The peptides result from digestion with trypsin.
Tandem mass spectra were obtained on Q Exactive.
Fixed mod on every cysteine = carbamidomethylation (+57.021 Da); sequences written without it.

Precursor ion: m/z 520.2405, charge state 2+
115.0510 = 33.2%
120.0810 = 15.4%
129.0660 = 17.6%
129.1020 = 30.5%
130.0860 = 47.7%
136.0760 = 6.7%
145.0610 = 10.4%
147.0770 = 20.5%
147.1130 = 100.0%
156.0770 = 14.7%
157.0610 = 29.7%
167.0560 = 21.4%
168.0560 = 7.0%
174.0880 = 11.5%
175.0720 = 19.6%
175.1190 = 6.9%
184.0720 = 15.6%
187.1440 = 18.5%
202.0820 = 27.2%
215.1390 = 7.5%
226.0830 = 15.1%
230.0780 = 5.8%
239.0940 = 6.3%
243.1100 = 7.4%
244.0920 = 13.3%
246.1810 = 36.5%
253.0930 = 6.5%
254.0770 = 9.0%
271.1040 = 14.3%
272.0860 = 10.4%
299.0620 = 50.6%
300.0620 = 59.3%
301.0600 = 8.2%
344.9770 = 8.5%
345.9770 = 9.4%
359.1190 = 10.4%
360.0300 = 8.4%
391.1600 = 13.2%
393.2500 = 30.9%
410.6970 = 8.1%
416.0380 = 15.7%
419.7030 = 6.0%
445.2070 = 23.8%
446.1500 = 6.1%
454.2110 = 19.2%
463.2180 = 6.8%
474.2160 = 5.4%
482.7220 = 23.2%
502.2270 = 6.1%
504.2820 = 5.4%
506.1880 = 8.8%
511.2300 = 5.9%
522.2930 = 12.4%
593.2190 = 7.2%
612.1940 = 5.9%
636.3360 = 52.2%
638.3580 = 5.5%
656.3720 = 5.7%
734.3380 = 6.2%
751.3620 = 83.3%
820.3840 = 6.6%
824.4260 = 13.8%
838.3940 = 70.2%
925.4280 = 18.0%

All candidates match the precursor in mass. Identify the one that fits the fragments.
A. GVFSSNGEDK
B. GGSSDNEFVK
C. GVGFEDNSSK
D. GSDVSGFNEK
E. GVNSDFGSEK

Select B (GGSSDNEFVK).

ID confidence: 99%
Fragment matches:
- 115.0510: b(2)
- 120.0810: immonium F
- 129.1020: y(1)-H2O
- 130.0860: y(1)-NH3
- 145.0610: GS internal
- 147.0770: SS-CO internal
- 147.1130: y(1)
- 157.0610: SS-H2O internal
- 174.0880: a(3)
- 175.0720: SS internal
- 184.0720: b(3)-H2O
- 202.0820: b(3)
- 226.0830: NE-H2O internal
- 230.0780: DN internal
- 244.0920: NE internal
- 246.1810: y(2)
- 271.1040: b(4)-H2O
- 359.1190: DNE internal
- 391.1600: NEF internal
- 393.2500: y(3)
- 410.6970: y(7)-H2O++
- 419.7030: y(7)++
- 446.1500: SDNE internal
- 454.2110: y(8)-H2O++
- 463.2180: y(8)++
- 482.7220: y(9)-H2O++
- 504.2820: y(4)-H2O
- 506.1880: DNEF internal
- 511.2300: parent-H2O++
- 522.2930: y(4)
- 636.3360: y(5)
- 734.3380: y(6)-NH3
- 751.3620: y(6)
- 820.3840: y(7)-H2O
- 838.3940: y(7)
- 925.4280: y(8)